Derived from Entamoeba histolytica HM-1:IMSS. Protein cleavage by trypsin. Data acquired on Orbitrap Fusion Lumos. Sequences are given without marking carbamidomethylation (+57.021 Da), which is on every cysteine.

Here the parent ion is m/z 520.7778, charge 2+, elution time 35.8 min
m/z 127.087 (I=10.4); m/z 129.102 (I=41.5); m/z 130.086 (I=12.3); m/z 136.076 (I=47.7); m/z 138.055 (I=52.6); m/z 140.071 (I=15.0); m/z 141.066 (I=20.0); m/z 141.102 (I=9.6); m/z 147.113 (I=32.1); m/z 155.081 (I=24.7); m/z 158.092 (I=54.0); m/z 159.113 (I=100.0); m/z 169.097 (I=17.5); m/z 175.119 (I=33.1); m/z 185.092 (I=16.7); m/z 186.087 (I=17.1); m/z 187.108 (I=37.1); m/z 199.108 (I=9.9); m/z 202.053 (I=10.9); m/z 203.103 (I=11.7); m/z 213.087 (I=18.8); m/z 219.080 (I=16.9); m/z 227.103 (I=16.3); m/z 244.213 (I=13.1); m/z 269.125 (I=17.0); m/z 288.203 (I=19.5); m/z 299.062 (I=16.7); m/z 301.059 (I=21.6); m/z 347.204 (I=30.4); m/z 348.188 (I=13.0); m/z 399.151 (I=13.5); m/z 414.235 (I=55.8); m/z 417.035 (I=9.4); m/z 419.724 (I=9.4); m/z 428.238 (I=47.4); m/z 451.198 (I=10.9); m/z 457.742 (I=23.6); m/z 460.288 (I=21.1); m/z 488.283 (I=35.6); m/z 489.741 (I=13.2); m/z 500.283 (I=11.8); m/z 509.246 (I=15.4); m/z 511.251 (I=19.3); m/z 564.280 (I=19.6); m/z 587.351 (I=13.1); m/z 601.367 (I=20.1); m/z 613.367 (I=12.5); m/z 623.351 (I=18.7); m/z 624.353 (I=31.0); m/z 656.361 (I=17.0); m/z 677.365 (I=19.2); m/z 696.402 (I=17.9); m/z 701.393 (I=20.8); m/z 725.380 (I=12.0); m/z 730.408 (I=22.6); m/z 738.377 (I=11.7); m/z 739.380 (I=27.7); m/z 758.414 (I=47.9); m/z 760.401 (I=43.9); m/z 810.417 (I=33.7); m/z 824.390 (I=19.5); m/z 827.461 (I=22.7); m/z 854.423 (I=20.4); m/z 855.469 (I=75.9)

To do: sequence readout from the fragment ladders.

Precursor record: m/z 520.7778 | charge 2+ | neutral mass 1039.541 Da.

y fragments, read from the C-terminus, starting with one water and one proton (19.018):
y1 175.119: +156.101 = R
y2 288.203: +113.084 = L/I
y4 488.283: +200.080 = a gap (could be A + E, in either order)
y5 587.351: +99.068 = V
y6 701.393: +114.042 = N
y7 758.414: +57.021 = G
y8 855.469: +97.055 = P
From: last y ion; to: whole peptide (MH+); difference: 185.08 = a gap (could be A + N, or G + Q, in either order)

Reading, N- to C-terminus: {185.08}PGNV{200.080}LR (unresolved stretches are given as masses). Any L could be I.

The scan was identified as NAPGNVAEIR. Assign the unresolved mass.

185.08: NA, 185.080 by calculation
200.080: AE, 200.080 by calculation
Its calculated mass is 1039.541 Da, and the precursor gives 1039.541.

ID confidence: confident, 99%
Matched peaks:
158.09: a2
175.12: y1
186.09: b2
269.13: int(PGN)
288.20: y2
419.72: y8-NH3²⁺
428.24: y8²⁺
488.28: y4
587.35: y5
701.39: y6
758.41: y7
855.47: y8
Further peaks fit a co-eluting peptide: ETADYIATR [z=2] - y3 347.20, y4 460.29, y5 623.35, y6 738.38